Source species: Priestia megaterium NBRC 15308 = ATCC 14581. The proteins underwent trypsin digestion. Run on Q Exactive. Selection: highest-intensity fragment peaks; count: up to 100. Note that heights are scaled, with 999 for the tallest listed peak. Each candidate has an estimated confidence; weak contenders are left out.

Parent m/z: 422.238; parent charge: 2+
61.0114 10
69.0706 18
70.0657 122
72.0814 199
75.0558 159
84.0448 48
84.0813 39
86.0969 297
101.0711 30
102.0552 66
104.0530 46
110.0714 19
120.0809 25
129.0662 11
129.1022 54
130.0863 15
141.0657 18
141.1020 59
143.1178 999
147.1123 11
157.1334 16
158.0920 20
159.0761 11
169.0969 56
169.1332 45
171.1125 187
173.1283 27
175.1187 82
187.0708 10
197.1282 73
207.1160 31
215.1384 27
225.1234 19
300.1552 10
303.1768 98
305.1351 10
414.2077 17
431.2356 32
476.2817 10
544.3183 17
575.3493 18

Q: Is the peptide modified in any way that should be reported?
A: No, none.

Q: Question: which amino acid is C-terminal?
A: R, that is, arginine.

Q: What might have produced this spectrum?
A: GIELQGAR
Confidence: very strong, 99%
Close rivals: nothing close

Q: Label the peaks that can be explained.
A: 84.0448 = Imm-E-H2O, 86.0969 = Imm-L/I, 101.0711 = Imm-Q, 102.0552 = Imm-E, 129.0662 = internal GA, 143.1178 = a2, 158.0920 = y1-NH3, 171.1125 = b2, 175.1187 = y1, 300.1552 = b3, 303.1768 = y3, 414.2077 = y4-NH3, 431.2356 = y4, 544.3183 = y5

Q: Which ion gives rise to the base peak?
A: The peak at m/z 143.1178 is a2: the first 2 residues (GI), charge 1+, minus CO.

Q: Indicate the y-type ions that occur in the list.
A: y1, y3, y4 and y5.

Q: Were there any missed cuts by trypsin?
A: Zero.